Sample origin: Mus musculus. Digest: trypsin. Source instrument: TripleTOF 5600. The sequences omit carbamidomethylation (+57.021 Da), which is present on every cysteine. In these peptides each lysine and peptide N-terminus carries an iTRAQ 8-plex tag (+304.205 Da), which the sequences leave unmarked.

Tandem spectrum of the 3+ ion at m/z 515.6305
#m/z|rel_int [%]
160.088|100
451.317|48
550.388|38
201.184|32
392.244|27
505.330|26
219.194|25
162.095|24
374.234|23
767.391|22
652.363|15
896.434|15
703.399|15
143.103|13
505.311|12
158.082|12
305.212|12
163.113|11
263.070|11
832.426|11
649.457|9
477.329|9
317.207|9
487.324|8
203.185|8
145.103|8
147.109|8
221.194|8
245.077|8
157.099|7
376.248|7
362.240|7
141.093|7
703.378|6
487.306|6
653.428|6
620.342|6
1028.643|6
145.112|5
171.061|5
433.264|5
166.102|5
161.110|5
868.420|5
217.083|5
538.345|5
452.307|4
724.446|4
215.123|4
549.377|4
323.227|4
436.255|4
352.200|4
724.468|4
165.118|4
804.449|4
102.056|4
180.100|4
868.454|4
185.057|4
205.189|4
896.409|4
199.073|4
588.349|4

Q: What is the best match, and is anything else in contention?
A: {"SLM(ox)DEVVK": 0.99}

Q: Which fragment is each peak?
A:
* 102.056 = imm(E)
* 305.212 = cleaved tag
* 392.244 = b1
* 451.317 = y1
* 477.329 = a2
* 487.324 = b2-H2O
* 505.330 = b2
* 550.388 = y2
* 649.457 = y3
* 652.363 = b3
* 767.391 = b4
* 896.434 = b5

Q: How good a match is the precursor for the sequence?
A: The error is -2.9 ppm relative to the theoretical m/z of 515.6320.

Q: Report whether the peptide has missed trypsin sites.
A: No, none.

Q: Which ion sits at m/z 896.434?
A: m/z: 896.434 | Ion: b5 | Description: the first 5 residues (SLMDE), charge 1+